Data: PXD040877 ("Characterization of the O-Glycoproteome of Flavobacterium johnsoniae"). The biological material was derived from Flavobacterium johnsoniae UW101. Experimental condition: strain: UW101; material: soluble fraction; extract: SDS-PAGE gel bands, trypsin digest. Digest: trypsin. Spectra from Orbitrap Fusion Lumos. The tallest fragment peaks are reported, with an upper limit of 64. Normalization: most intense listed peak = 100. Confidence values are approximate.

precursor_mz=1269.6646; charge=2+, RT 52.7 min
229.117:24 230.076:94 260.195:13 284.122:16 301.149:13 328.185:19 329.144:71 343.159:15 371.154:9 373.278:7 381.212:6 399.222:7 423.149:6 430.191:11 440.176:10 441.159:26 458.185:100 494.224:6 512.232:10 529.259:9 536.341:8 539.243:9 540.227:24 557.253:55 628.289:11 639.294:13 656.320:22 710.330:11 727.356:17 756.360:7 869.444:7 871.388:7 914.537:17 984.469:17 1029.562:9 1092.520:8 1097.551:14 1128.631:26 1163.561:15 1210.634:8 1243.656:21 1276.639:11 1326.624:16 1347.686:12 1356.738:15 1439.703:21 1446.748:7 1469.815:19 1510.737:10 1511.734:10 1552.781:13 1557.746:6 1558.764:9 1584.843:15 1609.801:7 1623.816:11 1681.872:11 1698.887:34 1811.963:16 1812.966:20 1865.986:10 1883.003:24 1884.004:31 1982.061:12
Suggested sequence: DNVEVVAINDLLDVDH(cam)LAYLLK
Match confidence: moderate, 70%
Lower-ranked matches: another sequence or form (very low, 30%)
Neutral mass: 2537.315 Da
Fragment ions:
458.185	b4
230.076	b2
329.144	b3
557.253	b5
1698.887	y14
1884.004	y16 M+1
1128.631	y9
441.159	b4-17
229.117	int. VE
1883.003	y16
540.227	b5-17
656.320	b6
1243.656	y10
1812.966	y15 M+1
328.185	int. VEV
1469.815	y12
727.356	b7
914.537	y7
1811.963	y15
343.159	int. NVE
1356.738	y11
1584.843	y13
260.195	y2
301.149	a3
639.294	b6-17
1982.061	y17
430.191	a4
1681.872	y14-17
710.330	b7-17
1865.986	y16-17
440.176	b4-18
1029.562	y8
529.259	a5
539.243	b5-18
536.341	y4
399.222	int. EVVA
373.278	y3